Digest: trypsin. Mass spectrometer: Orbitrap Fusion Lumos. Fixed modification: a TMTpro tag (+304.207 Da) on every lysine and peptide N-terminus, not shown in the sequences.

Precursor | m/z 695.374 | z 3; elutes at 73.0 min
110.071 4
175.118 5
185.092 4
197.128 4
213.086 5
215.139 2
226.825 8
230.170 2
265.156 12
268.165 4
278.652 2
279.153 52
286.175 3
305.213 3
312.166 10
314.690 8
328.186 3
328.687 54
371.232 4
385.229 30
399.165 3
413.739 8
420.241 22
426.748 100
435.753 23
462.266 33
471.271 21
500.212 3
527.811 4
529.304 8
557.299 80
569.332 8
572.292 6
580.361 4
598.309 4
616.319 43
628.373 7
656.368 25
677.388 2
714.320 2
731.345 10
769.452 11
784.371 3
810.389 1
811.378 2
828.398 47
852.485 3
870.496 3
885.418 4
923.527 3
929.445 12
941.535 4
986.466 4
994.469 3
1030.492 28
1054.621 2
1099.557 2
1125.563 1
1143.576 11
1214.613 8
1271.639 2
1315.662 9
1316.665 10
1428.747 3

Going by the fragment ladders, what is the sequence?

The precursor at m/z 695.374 with charge 3+ has a neutral mass of 2083.100 Da.

Series: y; read from: C-terminus; start: water plus a proton (19.018):
y1 175.118: +156.100 = R
y? 616.319: +441.201 = a gap (residues unknown)
y? 731.345: +115.026 = D
y? 828.398: +97.053 = P
y? 929.445: +101.047 = T
y? 1030.492: +101.047 = T
y? 1143.576: +113.084 = L/I
y? 1214.613: +71.037 = A
y? 1315.662: +101.049 = T
y? 1428.747: +113.085 = L/I
From the last y ion up to MH+: 655.36 = a gap (residues unknown)

b series, reading in from the N-terminus, initial value a proton (1.007):
b1 420.241: +419.234 = D with the terminal +304.21
b2 557.299: +137.058 = H
b3 656.368: +99.069 = V
b4 769.452: +113.084 = L/I
b5 870.496: +101.044 = T
b6 941.535: +71.039 = A
b7 1054.621: +113.086 = L/I

Combined: DHVLTALTTPD[441.201 Da]R. These steps give only the mass of each gap. Leu and Ile weigh the same, so both are written L.

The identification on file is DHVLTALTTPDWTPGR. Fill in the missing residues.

441.201 Da is WTPG, whose residues add up to 441.201.
Total: 2083.102 Da calculated, 2083.100 Da from the precursor.

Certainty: near certain, 99%
Annotated peaks:
110.071: imm H
175.118: y1
185.092: int(PD-CO)
197.128: int(LT-H2O)
213.086: int(PD)
215.139: int(LT)
268.165: int(LTA-H2O)
279.153: b2 2+
286.175: int(LTA)
305.213: whole tag
312.166: y3-NH3
328.687: b3 2+
385.229: b4 2+
399.165: int(PDW)
420.241: b1
426.748: b5-H2O 2+
435.753: b5 2+
462.266: b6-H2O 2+
471.271: b6 2+
500.212: int(TPDW)
527.811: b7 2+
529.304: a2
557.299: b2
569.332: b8-H2O 2+
572.292: y10 2+
598.309: y5-H2O
616.319: y5
628.373: a3
656.368: b3
677.388: b10 2+
714.320: y6-NH3
731.345: y6
769.452: b4
810.389: y7-H2O
811.378: y7-NH3
828.398: y7
852.485: b5-H2O
870.496: b5
923.527: b6-H2O
929.445: y8
941.535: b6
1030.492: y9
1054.621: b7
1125.563: y10-H2O
1143.576: y10
1214.613: y11
1315.662: y12
1316.665: y12 iso1
1428.747: y13